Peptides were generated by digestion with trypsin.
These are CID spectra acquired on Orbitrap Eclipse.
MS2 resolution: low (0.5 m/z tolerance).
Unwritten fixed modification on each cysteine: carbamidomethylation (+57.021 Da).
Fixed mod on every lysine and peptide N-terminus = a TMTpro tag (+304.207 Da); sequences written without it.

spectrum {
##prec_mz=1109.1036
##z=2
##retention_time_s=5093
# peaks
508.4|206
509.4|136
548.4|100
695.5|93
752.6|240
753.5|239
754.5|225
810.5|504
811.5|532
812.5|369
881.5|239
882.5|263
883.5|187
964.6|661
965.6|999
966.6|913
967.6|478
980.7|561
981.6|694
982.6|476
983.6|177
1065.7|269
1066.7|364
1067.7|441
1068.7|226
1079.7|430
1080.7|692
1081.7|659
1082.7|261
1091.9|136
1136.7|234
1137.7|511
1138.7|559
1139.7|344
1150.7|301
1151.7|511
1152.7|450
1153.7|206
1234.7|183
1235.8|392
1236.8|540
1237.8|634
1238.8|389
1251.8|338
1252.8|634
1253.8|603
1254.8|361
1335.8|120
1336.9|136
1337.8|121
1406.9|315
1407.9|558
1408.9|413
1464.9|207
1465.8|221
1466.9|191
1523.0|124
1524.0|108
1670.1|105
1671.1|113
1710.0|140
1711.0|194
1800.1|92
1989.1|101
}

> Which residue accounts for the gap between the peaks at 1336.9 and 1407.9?
Gap of 71.0 observed, consistent with residue mass 71.0 for alanine (A).

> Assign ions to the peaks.
548.4 -> y2; 695.5 -> y3; 810.5 -> y4; 881.5 -> y5; 980.7 -> b6; 1067.7 -> y6; 1068.7 -> y6 isotope; 1150.7 -> b8; 1237.8 -> y8; 1238.8 -> y8 isotope; 1336.9 -> b9; 1337.8 -> b9 isotope; 1407.9 -> b10; 1408.9 -> b10 isotope; 1523.0 -> b11; 1524.0 -> b11 isotope; 1670.1 -> b12; 1671.1 -> b12 isotope

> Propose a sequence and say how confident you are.
FGERVSAVWADM(+15.99)PK, probability 0.95